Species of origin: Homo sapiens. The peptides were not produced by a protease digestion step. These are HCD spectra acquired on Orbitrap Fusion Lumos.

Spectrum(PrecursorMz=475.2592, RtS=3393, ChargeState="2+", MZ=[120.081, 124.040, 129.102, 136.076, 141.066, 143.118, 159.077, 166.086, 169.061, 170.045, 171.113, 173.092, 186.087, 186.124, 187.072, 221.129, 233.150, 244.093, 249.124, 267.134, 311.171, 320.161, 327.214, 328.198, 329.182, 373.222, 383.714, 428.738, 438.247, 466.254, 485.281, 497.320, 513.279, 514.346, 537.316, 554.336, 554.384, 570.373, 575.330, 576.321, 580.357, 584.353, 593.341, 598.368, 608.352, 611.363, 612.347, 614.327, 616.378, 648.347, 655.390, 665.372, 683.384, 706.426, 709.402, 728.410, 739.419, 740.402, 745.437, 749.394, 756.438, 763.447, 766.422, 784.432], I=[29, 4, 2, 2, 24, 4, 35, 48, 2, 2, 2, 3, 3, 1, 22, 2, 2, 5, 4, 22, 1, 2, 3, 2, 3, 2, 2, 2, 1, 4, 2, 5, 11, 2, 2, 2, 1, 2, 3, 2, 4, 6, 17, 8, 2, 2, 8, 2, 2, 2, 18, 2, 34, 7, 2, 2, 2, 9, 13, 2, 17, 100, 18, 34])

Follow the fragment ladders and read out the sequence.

The precursor m/z of 475.2592 at charge 2+ translates to a neutral mass of 948.504 Da.

The y series goes from the C-terminus, and its starting value is water plus a proton (19.018):
y1 166.086: +147.068 = F
y2 267.134: +101.048 = T
y 593.341: +326.207 = an unresolved gap
y 706.426: +113.085 = L/I
y 763.447: +57.021 = G
From the final y ion to the full peptide (MH+): 186.06 = a gap that may be W, or A + D, or E + G (this step gives no order)

The b ladder begins at 1.007 (a proton) and is read from the N-terminus:
b 187.072: +186.065 = a gap that may be W, or A + D, or E + G (this step gives no order)
b 244.093: +57.021 = G
b 513.279: +269.186 = a gap that may be L/I + R (this step gives no order)
b 612.347: +99.068 = V
b 683.384: +71.037 = A
b 784.432: +101.048 = T
Subtract the last b ion from the whole peptide (MH+, less water): 147.07 = F

Joining the ladders at b 513.279 and y 593.341: 156.10 = R

The steps fix [gap 186.065]GLRVATF, where a mass stands for residues that they leave open. L = Leu or Ile.

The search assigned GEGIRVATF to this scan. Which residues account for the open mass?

Gap 186.065 -> GE (186.064)
Whole peptide: calculated 948.503 Da, measured 948.504.

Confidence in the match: confident, 99%
Fragment matches:
| m/z | ion |
|---|---|
| 763.45 | y(7)+ |
| 166.09 | y(1)+ |
| 159.08 | a(2)+ |
| 784.43 | b(8)+ |
| 683.38 | b(7)+ |
| 120.08 | imm. F |
| 187.07 | b(2)+ |
| 267.13 | y(2)+ |
| 655.39 | a(7)+ |
| 766.42 | b(8)-H2O+ |
| 593.34 | y(5)+ |
| 756.44 | a(8)+ |
| 745.44 | y(7)-H2O+ |
| 513.28 | b(5)+ |
| 612.35 | b(6)+ |
| 706.43 | y(6)+ |
| 584.35 | a(6)+ |
| 244.09 | b(3)+ |
| 143.12 | int GI-CO |
| 466.25 | p-H2O++ |
| 249.12 | y(2)-H2O+ |
| 575.33 | y(5)-H2O+ |
| 327.21 | int GIR |
| 173.09 | int AT |
| 383.71 | b(8)-H2O++ |
| 665.37 | b(7)-H2O+ |
| 320.16 | y(3)-H2O+ |
| 169.06 | b(2)-H2O+ |
| 171.11 | int GI |
| 373.22 | y(7)-H2O++ |
| 485.28 | a(5)+ |